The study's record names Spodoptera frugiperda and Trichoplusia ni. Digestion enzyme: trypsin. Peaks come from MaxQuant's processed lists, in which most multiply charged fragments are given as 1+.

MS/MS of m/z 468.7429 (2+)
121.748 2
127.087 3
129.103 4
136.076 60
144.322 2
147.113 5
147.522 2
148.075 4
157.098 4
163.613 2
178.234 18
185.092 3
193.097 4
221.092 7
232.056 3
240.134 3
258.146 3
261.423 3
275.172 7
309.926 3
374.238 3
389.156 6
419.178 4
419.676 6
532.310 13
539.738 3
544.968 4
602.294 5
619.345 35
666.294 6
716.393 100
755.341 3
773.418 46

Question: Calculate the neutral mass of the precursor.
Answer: Neutral mass = 2 × (m/z − 1.00728) = 935.471 Da.

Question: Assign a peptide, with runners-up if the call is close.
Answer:
  YGPSGTVQK (near certain, 99%)

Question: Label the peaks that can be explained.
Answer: 147.113 = y1 | 275.172 = y2 | 374.238 = y3 | 532.310 = y5 | 619.345 = y6 | 716.393 = y7 | 773.418 = y8 | 221.092 = b2 | 129.103 = y1-H2O | 258.146 = y2-NH3 | 193.097 = a2 | 157.098 = internal PS-CO | 185.092 = internal PS | 136.076 = immonium Y